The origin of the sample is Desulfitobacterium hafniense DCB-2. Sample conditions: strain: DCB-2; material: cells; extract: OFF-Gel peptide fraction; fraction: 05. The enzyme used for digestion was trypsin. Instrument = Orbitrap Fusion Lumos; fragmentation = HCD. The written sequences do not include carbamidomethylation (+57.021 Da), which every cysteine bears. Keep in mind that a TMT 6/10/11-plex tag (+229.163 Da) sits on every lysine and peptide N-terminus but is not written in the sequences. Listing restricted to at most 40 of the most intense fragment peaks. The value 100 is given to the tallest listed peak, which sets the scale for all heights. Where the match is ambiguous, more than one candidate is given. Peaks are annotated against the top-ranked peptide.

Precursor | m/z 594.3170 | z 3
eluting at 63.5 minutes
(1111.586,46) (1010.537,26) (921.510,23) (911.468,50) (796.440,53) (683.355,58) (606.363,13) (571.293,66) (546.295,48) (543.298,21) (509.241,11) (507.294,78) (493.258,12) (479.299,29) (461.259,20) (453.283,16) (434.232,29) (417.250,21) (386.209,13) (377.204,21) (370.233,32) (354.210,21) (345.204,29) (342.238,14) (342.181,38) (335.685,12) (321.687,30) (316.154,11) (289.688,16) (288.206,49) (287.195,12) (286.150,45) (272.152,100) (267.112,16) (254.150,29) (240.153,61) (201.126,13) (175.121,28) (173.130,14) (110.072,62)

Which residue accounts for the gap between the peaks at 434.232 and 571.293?
Here the gap is 137.061, a match for histidine (H) with its residue mass of 137.059.

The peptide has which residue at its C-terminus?
Arginine, symbol R.

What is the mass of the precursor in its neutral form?
That works out to 1779.929 Da: (m/z − 1.00728) × 3.

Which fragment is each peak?
y1 175.12, y2 288.21, y3 417.25, y4 546.30, y5 683.36, y5^2 342.18, y6 796.44, y7 911.47, y8 1010.54, y9 1111.59, b1 287.20, b2 434.23, b3 571.29, b3^2 286.15, b4^2 335.69, b5^2 386.21, b7^2 493.26, b2-64 370.23, b3-64 507.29, b4-64 606.36, b5-18^2 377.20, b7-64 921.51, a3 543.30, internal VT-28 173.13, internal VT 201.13, internal HE 267.11, internal TVD 316.15, internal IHEE 509.24, Imm-H 110.07

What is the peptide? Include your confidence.
GM[Oxidation]HVTVDIHEEIR
Confidence: 99%

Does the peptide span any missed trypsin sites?
Missed sites: 0.

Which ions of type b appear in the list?
b1, b2, b3, b4, b5 and b7.

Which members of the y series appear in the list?
y1, y2, y3, y4, y5, y6, y7, y8 and y9.

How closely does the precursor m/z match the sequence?
+8.5 ppm, based on a calculated m/z of 594.3120.